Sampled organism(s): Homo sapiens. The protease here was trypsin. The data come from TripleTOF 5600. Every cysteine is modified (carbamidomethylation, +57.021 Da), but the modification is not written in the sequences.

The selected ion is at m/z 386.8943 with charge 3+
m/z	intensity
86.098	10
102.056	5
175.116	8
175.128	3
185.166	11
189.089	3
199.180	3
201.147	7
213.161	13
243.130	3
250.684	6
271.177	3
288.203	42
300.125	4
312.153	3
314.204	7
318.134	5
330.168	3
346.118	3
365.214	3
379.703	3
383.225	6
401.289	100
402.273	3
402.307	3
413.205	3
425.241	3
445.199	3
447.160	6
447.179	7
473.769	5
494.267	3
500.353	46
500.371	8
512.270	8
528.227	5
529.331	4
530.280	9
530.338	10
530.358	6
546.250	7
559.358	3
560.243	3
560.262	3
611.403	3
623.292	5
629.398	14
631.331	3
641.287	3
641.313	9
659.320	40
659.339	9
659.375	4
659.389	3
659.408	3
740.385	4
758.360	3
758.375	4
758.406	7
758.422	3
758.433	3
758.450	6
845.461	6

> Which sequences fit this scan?
IVTSEEVIIR
Probability: 0.99

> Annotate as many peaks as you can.
y1 (175.116), y2 (288.203), y3 (401.289), y3 2+ (201.147), y4 (500.353), y4 2+ (250.684), y5 (629.398), y6 (758.433), y7 (845.461), y8 2+ (473.769), b2 (213.161), b3 (314.204), b5 (530.280), b6 (659.320), b7 (758.406), y2-NH3 (271.177), b4-H2O (383.225), b5-H2O (512.270), b6-H2O (641.313), b7-H2O (740.385), a2 (185.166), a6 (631.331), imm L/I (86.098), imm E (102.056)